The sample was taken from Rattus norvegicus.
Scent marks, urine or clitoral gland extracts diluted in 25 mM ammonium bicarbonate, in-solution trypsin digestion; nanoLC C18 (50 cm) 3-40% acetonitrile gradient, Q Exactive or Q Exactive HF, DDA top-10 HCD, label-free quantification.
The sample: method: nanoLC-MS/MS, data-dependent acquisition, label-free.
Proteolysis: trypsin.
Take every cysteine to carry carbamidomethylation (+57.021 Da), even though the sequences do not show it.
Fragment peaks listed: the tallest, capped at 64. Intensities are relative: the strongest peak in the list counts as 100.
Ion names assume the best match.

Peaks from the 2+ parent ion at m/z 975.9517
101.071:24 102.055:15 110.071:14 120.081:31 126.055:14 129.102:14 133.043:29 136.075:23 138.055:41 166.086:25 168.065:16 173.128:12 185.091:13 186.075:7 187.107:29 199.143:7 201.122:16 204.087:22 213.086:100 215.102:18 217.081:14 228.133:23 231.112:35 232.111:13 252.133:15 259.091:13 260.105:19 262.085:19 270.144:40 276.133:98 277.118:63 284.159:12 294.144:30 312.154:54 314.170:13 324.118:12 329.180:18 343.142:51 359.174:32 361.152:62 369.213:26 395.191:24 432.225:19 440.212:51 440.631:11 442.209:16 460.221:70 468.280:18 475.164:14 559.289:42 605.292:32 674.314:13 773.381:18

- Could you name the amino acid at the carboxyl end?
  Phenylalanine, F.

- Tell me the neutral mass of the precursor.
  Multiplying (m/z − 1.00728) by 2 gives a neutral mass of 1949.889 Da.

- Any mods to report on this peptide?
  No.

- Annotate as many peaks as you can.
  y1 +F = 166.086 | y2 +Q = 294.144 | y5 +PDV = 605.292 | b2 +VT = 201.122 | b3 +C = 361.152 | b4 +V = 460.221 | b5 +V = 559.289 | b7 +VD = 773.381 | y2-H2O = 276.133 | y2-NH3 = 277.118 | b3-H2O = 343.142 | b4-H2O = 442.209 | a2 = 173.128 | a4 = 432.225 | internal PDV = 312.154 | internal VVD = 314.170 | internal CVV = 359.174 | internal PDVQ = 440.212 | internal SEEE = 475.164 | imm. Q = 101.071 | imm. E = 102.055 | imm. F = 120.081 | imm. C(cam) = 133.043

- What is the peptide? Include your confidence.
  {"VTCVVVDVSEEEPDVQF": "very strong, 99%"}

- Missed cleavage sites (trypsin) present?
  Zero.

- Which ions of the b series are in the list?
  b2, b3, b4, b5 and b7.